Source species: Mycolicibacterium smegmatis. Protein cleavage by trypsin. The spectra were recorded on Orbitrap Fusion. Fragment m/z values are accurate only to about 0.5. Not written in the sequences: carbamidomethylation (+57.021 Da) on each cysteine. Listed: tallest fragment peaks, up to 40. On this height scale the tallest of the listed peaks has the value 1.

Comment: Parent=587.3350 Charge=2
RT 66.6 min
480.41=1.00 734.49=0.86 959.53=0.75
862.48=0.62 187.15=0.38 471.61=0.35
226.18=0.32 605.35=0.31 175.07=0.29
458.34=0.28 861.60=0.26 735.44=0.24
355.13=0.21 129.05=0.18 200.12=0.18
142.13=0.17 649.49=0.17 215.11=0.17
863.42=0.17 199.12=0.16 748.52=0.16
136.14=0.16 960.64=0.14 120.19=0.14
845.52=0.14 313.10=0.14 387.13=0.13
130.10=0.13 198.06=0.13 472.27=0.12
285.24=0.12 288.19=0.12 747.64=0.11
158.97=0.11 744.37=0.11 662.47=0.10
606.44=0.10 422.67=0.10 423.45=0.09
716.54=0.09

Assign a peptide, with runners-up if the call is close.
LTPQEFAVLR
Probability correct: 99%

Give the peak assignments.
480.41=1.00 [y8^2+] 734.49=0.86 [y6] 959.53=0.75 [y8]
862.48=0.62 [y7] 187.15=0.38 [a2] 471.61=0.35 [?]
226.18=0.32 [?] 605.35=0.31 [y5] 175.07=0.29 [y1]
458.34=0.28 [y4] 861.60=0.26 [?] 735.44=0.24 [y6 isotope]
355.13=0.21 [?] 129.05=0.18 [?] 200.12=0.18 [?]
142.13=0.17 [?] 649.49=0.17 [?] 215.11=0.17 [b2]
863.42=0.17 [y7 isotope] 199.12=0.16 [?] 748.52=0.16 [?]
136.14=0.16 [?] 960.64=0.14 [y8 isotope] 120.19=0.14 [F immonium]
845.52=0.14 [?] 313.10=0.14 [?] 387.13=0.13 [y3]
130.10=0.13 [?] 198.06=0.13 [?] 472.27=0.12 [?]
285.24=0.12 [?] 288.19=0.12 [y2] 747.64=0.11 [?]
158.97=0.11 [?] 744.37=0.11 [?] 662.47=0.10 [?]
606.44=0.10 [y5 isotope] 422.67=0.10 [?] 423.45=0.09 [?]
716.54=0.09 [?]